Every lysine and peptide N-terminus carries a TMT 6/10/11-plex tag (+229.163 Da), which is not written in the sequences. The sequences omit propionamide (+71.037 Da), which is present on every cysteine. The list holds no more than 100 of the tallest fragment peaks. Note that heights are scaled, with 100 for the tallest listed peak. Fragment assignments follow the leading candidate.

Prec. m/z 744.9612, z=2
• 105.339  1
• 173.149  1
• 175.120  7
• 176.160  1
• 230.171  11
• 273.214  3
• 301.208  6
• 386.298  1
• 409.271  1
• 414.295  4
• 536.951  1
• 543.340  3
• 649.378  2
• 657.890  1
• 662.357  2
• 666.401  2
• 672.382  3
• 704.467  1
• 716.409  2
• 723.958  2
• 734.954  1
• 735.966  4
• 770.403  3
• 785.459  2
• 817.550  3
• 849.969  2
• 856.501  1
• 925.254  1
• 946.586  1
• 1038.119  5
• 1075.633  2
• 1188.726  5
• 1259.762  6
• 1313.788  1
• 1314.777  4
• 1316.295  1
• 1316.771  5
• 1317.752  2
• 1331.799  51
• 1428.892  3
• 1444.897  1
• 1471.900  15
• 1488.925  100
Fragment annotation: 175.12 -> y1, 704.47 -> y4, 817.55 -> y5, 946.59 -> y6, 1075.63 -> y7, 1188.73 -> y8, 301.21 -> b1, 414.30 -> b2, 543.34 -> b3, 672.38 -> b4, 785.46 -> b5, 856.50 -> b6, 273.21 -> a1, 386.30 -> a2, 735.97 -> prec-H2O 2+, 1488.93 -> prec, 230.17 -> intact tag
Rank 1: ALEELATKR
ID confidence: 0.99
PTMs: only the fixed ones
Monoisotopic mass: 1487.9077 Da
Error: +0.1 ppm
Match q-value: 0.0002
From protein: Tubulin polymerization-promoting protein family member 3 (Tppp3, Q9CRB6)
Protein's organism: Mus musculus

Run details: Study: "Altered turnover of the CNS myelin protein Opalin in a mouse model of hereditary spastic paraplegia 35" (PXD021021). The sample derives from Mus musculus. The sample: material: brain myelin; mixed conditions: wild type and FA2H knockout at 6, 13 and 17 months. The proteins had been digested by trypsin. The instrument used was LTQ Orbitrap Velos. These are deconvoluted peaks, so an ion of higher charge, the precursor included, can appear at its 1+ m/z.